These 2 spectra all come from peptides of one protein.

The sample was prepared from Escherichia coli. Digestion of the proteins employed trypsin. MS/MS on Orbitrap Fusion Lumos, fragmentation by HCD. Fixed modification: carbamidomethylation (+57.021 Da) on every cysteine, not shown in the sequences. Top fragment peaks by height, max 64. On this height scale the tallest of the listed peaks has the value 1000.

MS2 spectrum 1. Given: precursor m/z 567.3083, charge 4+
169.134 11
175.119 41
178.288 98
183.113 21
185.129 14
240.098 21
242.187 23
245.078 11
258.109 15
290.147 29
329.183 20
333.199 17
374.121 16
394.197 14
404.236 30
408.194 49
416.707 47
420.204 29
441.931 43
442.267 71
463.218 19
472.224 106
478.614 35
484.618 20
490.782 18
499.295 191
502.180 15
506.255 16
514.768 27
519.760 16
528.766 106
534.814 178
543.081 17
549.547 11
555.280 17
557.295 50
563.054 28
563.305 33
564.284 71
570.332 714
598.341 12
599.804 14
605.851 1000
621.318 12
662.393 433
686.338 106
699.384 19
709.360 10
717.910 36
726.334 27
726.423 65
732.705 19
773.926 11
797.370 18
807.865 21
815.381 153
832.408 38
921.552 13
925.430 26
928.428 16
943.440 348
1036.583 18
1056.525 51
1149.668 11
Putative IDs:
#1 KAEIDEEQLAAAPVIIREDR, probability 99%
Matched peaks: 175.119 [y1], 183.113 [b2-17], 185.129 [internal LA], 240.098 [internal EQ-18], 245.078 [internal DE], 258.109 [internal EQ], 290.147 [y2], 329.183 [b3], 333.199 [y8^3], 374.121 [internal DEE], 404.236 [y11^3], 408.194 [b7^2], 441.931 [y12^3], 442.267 [b4], 463.218 [b8-18^2], 472.224 [b8^2], 484.618 [y13^3], 490.782 [y8-17^2], 499.295 [y8^2], 502.180 [internal DEEQ], 519.760 [b9-18^2], 528.766 [b9^2], 534.814 [y9^2], 555.280 [b10-18^2], 557.295 [b5], 563.054 [prec-17^4], 563.305 [prec-17^4 M+1], 564.284 [b10^2], 570.332 [y10^2], 599.804 [b11^2], 605.851 [y11^2], 662.393 [y12^2], 686.338 [b6], 717.910 [y13-17^2], 726.423 [y13^2], 797.370 [b7-18], 815.381 [b7], 925.430 [b8-18], 943.440 [b8], 1056.525 [b9]

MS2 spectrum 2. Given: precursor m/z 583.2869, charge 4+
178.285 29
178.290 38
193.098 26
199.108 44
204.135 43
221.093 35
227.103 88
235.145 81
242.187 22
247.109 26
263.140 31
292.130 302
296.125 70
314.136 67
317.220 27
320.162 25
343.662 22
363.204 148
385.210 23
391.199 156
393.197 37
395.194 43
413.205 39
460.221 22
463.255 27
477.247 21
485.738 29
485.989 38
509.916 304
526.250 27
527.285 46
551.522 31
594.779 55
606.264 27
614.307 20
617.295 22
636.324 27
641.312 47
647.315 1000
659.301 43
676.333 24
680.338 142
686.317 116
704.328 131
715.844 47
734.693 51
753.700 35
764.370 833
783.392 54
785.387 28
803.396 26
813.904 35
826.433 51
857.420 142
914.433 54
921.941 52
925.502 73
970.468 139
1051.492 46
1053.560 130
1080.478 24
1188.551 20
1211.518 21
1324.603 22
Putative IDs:
#1 AGYVPESVPLEHHMFGMMLGK, probability 99%
Matched peaks: 193.098 [internal GY-28], 199.108 [internal PE-28], 204.135 [y2], 221.093 [internal GY], 227.103 [internal PE], 235.145 [internal YV-28], 263.140 [internal YV], 292.130 [b3], 296.125 [internal PES-18], 314.136 [internal PES], 317.220 [y3], 320.162 [internal GYV], 363.204 [a4], 391.199 [b4], 413.205 [internal VPES], 477.247 [internal PLEH], 509.916 [y13^3], 526.250 [y9^2], 594.779 [y10^2], 614.307 [internal PLEHH], 617.295 [b6], 636.324 [y6], 647.315 [y17^3], 659.301 [y11^2], 676.333 [a7], 680.338 [y18^3], 686.317 [b7-18], 704.328 [b7], 715.844 [y12^2], 734.693 [y19^3], 753.700 [y20^3], 764.370 [y13^2], 783.392 [y7], 785.387 [b8-18], 803.396 [b8], 813.904 [y14^2], 857.420 [y15^2], 914.433 [y8], 921.941 [y16^2], 970.468 [y17^2], 1051.492 [y9], 1188.551 [y10]

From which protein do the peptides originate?
Arginine--tRNA ligase (argS, Q8XCH2).

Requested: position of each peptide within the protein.
AGYVPESVPLEHHMFGMMLGK (355-375), KAEIDEEQLAAAPVIIREDR (473-492).

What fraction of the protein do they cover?
They account for 41 of the protein's 577 residues (7%).